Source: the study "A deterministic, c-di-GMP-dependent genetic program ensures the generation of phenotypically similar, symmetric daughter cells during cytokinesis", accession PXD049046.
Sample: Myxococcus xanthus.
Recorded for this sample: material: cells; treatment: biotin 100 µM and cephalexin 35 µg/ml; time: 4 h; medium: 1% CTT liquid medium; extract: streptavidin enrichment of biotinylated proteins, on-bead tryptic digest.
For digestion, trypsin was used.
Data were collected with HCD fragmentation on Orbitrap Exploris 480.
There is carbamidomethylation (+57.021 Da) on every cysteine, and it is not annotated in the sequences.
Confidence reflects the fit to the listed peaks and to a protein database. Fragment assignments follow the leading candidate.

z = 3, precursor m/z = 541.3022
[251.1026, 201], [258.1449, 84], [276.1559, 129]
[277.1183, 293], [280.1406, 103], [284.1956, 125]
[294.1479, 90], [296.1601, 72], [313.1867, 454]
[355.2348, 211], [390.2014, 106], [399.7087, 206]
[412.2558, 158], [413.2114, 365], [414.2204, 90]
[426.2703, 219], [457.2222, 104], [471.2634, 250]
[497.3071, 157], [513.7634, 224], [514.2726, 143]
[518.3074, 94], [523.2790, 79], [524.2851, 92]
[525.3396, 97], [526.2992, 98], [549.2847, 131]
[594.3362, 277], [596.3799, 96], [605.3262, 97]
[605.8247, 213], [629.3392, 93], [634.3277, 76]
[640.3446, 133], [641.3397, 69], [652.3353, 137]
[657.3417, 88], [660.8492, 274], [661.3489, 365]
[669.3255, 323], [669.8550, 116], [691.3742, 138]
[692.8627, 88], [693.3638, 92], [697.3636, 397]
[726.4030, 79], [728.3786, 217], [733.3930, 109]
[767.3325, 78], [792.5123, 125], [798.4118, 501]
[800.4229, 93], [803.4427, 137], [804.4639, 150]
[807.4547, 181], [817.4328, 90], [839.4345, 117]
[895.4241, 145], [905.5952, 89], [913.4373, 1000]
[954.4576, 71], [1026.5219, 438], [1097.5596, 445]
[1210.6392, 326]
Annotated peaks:
mz,ion
276.1559,y2
413.2114,y3
526.2992,y4
640.3446,y5
697.3636,y6
798.4118,y7
399.7087,y7 2+
913.4373,y8
457.2222,y8 2+
1026.5219,y9
513.7634,y9 2+
1097.5596,y10
549.2847,y10 2+
1210.6392,y11
605.8247,y11 2+
669.8550,y12 2+
726.4030,y13 2+
284.1956,b3
412.2558,b4
525.3396,b5
596.3799,b6
258.1449,y2-H2O
895.4241,y8-H2O
660.8492,y12-H2O 2+
807.4547,b8-NH3
313.1867,internal-AIQ
355.2348,internal-IQL
426.2703,internal-AIQL
661.3489,y12-H2O 2+ 13C
Top hit: VAIQLAIDTGNIHEK
Estimated probability: 99%
Alternatives: none found
Theoretical neutral mass: 1620.8835 Da; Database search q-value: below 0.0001; Protein: Peptidase M16 (BHS09_08040, A0AAE6FXA4); Protein's organism: Myxococcus xanthus; Observed mass: 1620.885 Da; Stretches of unproven order: V1-A2, E14-K15